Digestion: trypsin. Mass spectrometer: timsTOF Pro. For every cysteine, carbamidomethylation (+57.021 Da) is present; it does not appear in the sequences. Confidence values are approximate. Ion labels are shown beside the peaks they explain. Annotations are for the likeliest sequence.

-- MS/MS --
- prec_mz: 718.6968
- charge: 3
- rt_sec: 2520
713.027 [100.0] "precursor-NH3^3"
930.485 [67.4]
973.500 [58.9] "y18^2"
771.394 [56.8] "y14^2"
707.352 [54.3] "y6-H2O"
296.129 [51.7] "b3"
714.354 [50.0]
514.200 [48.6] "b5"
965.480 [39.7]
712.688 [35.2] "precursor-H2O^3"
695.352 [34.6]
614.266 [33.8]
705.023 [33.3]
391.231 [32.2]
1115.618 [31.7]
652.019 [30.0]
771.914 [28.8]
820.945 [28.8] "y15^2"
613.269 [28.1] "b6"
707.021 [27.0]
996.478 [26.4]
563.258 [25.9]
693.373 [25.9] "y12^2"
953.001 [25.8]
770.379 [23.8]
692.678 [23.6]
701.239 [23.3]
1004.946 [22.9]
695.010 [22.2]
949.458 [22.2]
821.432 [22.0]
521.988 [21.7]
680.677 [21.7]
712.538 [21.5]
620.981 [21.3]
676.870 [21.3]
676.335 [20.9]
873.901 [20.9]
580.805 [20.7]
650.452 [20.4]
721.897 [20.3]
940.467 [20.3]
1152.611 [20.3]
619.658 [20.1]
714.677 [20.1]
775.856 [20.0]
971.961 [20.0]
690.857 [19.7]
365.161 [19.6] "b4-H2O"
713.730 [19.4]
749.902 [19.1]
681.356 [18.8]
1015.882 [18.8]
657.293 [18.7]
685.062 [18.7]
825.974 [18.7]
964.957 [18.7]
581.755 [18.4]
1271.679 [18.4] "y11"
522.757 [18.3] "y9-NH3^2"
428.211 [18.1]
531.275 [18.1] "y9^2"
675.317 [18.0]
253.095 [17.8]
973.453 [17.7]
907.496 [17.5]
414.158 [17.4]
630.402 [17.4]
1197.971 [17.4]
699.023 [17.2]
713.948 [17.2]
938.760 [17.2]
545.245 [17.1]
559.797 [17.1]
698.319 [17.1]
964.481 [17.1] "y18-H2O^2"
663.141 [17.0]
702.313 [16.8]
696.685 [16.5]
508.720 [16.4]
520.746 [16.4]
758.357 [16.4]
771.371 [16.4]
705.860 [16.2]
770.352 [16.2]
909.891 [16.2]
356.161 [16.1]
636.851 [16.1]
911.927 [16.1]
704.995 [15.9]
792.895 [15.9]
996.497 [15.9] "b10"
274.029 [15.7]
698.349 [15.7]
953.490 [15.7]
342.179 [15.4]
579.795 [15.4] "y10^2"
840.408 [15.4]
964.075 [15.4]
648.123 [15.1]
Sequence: AHSSMVGVNLPHKASGFLMK[Carbamyl] (weak, 40%)
Neutral mass: 2153.069 Da